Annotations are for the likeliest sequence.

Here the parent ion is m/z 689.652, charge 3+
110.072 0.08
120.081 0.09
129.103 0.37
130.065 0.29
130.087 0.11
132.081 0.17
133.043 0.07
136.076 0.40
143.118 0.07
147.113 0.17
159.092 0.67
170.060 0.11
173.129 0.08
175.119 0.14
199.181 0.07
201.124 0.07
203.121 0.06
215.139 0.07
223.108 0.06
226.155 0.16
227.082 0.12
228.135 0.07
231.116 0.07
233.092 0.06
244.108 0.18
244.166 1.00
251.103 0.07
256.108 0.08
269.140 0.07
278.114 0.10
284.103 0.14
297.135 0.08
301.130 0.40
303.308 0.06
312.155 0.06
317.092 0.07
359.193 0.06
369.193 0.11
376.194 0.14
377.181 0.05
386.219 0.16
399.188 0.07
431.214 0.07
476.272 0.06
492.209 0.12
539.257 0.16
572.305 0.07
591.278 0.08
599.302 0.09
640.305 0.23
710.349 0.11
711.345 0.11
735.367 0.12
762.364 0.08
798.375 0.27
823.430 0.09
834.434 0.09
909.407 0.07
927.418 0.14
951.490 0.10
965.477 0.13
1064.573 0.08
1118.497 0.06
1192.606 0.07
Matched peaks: 175.119 -> y1 +R, 376.194 -> y3 +SN, 539.257 -> y4 +Y, 640.305 -> y5 +T, 711.345 -> y6 +A, 798.375 -> y7 +S, 927.418 -> y8 +E, 251.103 -> b2 +YS, 909.407 -> y8-H2O, 233.092 -> b2-H2O, 223.108 -> a2, 133.043 -> C(cam) immonium, 136.076 -> Y immonium
Candidates, best first: {"YSESLLC[+57.0215]SSLESATYSNR": 0.90}
Mods: carbamidomethylation on C7
Monoisotopic mass: 2065.9262 Da
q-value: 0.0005
Protein: Mitochondrial import receptor subunit TOM34 (Tomm34, Q9CYG7)
Position in protein: 216-233

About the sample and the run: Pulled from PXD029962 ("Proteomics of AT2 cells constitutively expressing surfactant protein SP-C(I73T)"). The specimen is from Mus musculus. The digesting enzyme was trypsin. The instrument was Q Exactive HF, and the fragmentation method was HCD.